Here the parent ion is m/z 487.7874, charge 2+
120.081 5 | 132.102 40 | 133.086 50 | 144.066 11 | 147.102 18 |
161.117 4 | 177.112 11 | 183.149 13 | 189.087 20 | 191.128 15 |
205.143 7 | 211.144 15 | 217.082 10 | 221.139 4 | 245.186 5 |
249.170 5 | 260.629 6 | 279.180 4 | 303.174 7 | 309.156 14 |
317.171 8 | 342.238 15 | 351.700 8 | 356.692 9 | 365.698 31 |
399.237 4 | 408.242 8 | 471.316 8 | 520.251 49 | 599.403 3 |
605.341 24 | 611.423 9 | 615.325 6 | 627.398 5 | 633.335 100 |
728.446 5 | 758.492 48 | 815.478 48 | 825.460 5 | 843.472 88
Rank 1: DTFRIPLI [0.99]
Modified residues: none | Elemental formula: C46H75N11O12 | Calculated monoisotopic mass: 973.5597 Da | Precursor mass error: +0.6 ppm | Matched intensity: 74% | Protein match: Sialidase-1 (NEU1, Q99519) | Species: Homo sapiens
Assignments: 120.08 = imm(F); 132.10 = y1; 183.15 = int. IP-CO; 189.09 = a2; 211.14 = int. IP; 217.08 = b2; 245.19 = y2; 260.63 = b4(2+); 317.17 = b5(2+); 342.24 = y3; 356.69 = b6-H2O(2+); 365.70 = b6(2+); 520.25 = b4; 605.34 = a5; 611.42 = y5; 615.33 = b5-H2O; 633.34 = b5; 758.49 = y6; 815.48 = a7; 825.46 = b7-H2O; 843.47 = b7

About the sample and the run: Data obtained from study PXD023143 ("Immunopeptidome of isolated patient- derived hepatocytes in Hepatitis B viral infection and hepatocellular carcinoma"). The sample was taken from Homo sapiens. The sample: extract: HLA-I bound peptides (immunoprecipitation). Undigested sample; no protease applied. Spectra were recorded on Orbitrap Fusion Lumos using HCD fragmentation.